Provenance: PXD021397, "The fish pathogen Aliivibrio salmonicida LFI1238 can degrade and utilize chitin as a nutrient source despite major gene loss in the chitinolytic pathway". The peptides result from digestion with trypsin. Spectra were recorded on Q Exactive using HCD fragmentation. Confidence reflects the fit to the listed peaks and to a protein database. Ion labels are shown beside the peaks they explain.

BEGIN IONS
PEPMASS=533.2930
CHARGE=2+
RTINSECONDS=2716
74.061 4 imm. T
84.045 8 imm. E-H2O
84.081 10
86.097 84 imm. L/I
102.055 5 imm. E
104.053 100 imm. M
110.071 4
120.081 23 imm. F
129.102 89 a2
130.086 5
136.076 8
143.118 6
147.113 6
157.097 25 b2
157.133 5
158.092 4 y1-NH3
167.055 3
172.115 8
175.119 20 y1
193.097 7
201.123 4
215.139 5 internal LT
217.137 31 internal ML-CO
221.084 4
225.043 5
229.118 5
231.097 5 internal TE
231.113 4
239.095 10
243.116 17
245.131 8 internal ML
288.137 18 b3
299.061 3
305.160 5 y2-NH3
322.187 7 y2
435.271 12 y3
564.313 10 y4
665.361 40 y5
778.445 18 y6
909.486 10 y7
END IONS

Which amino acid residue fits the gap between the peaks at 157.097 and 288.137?
The two peaks differ by 131.040; this matches methionine (M), residue mass 131.040.

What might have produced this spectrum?
GVMLTELFR [0.99]

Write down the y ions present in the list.
y1, y2, y3, y4, y5, y6 and y7.

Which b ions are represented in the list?
b2 and b3.